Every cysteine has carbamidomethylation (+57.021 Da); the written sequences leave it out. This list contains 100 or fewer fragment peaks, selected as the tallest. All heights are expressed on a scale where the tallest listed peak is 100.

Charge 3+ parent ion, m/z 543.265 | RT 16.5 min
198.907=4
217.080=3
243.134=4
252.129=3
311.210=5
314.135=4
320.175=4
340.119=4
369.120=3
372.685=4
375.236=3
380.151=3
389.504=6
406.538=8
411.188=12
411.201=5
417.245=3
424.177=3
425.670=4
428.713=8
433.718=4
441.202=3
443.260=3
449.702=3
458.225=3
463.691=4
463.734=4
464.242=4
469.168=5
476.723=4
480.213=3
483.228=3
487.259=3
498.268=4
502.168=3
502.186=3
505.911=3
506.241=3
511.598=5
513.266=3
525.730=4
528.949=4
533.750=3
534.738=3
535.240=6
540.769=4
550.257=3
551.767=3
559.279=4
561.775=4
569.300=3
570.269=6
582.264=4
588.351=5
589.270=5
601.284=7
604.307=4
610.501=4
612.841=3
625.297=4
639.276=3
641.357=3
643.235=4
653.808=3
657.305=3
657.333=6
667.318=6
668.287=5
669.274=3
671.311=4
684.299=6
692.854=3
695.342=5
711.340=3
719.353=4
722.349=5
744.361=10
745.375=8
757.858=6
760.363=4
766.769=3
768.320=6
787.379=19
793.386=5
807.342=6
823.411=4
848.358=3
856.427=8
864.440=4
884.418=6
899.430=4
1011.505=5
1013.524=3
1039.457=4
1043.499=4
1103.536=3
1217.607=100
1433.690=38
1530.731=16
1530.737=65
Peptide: no confident match
Observed mass: 1626.773 Da

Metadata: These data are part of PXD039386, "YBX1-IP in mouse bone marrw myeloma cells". Biological source: Mus musculus. Experimental condition: material: bone marrow myeloma cells; treatment: immunoprecipitation with anti-YBX1 antibody; extract: YBX1 immunoprecipitate, in-gel trypsin digest. Proteolysis: trypsin. Peptides were fragmented with CID and the spectra were recorded on Q Exactive HF.